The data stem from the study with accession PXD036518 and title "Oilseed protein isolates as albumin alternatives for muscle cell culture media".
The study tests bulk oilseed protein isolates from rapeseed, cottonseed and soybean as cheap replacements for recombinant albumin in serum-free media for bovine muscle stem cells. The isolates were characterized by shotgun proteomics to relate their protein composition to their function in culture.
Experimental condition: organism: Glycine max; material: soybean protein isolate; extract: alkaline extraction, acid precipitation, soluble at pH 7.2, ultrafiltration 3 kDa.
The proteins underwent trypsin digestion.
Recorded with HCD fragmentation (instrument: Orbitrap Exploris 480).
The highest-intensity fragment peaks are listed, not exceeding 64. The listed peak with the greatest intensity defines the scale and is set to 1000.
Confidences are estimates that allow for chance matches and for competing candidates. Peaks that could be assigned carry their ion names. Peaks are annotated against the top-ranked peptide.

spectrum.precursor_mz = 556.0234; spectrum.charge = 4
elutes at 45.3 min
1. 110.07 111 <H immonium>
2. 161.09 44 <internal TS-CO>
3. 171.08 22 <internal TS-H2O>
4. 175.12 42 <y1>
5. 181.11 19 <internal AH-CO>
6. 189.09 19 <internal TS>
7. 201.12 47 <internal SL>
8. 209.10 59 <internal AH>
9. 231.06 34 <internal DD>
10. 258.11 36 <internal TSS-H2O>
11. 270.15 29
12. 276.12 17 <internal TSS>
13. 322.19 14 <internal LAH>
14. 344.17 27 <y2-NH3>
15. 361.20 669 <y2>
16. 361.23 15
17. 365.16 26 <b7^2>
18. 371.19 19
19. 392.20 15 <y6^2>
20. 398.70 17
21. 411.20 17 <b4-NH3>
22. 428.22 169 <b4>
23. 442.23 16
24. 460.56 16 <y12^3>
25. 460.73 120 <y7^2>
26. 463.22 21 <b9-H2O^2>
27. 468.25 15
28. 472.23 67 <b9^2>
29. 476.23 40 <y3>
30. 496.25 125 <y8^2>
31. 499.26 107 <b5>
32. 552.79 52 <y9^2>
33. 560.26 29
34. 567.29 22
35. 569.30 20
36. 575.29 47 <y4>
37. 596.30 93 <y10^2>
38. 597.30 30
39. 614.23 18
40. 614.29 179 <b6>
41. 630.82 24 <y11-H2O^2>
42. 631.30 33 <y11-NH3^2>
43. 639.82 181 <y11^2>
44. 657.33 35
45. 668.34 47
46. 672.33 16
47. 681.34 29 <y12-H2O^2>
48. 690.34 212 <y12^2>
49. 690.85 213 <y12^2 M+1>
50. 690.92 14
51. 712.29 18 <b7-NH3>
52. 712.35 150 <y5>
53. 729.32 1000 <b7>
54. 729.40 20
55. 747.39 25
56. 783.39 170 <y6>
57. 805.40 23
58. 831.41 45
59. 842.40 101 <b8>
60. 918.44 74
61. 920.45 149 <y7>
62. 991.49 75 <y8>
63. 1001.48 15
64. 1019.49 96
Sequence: RVGDADDITSSLAHAHVDWR
Chance of being right: 99%
Other possibilities: none in contention
PTMs: none; Elemental formula: C94H145N31O32; Explained intensity: 88%; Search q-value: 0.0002; Protein match: Seed maturation protein PM31 (PM31, Q9XET1); Location: 31-50; Neutral mass: 2220.064 Da